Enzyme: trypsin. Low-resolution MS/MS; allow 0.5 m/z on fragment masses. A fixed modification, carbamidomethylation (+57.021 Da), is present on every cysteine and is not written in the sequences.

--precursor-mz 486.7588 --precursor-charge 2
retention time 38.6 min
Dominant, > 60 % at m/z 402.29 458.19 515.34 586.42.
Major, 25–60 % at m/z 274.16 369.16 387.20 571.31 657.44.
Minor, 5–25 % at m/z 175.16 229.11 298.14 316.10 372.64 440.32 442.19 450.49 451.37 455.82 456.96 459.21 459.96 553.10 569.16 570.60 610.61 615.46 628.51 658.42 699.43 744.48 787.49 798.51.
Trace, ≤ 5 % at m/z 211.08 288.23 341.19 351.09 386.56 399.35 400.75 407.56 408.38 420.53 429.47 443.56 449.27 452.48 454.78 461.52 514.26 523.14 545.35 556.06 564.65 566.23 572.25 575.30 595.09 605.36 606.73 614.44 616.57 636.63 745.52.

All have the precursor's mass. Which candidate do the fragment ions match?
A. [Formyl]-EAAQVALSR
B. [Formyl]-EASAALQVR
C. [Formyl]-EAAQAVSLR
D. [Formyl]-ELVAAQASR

B = [Formyl]-EASAALQVR.

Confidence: good
Annotated peaks: y1 (175.16) | b2-H2O (211.08) | b2 (229.11) | y2 (274.16) | a3 (288.23) | b3-H2O (298.14) | b3 (316.10) | b4-H2O (369.16) | y7(2+) (372.64) | b4 (387.20) | y3 (402.29) | b5 (458.19) | b5 iso1 (459.21) | y4 (515.34) | b6 (571.31) | b6 iso1 (572.25) | y5 (586.42) | y6 (657.44) | y6 iso1 (658.42) | b7 (699.43) | y7 (744.48) | y7 iso1 (745.52) | b8 or y8-NH3 (798.51)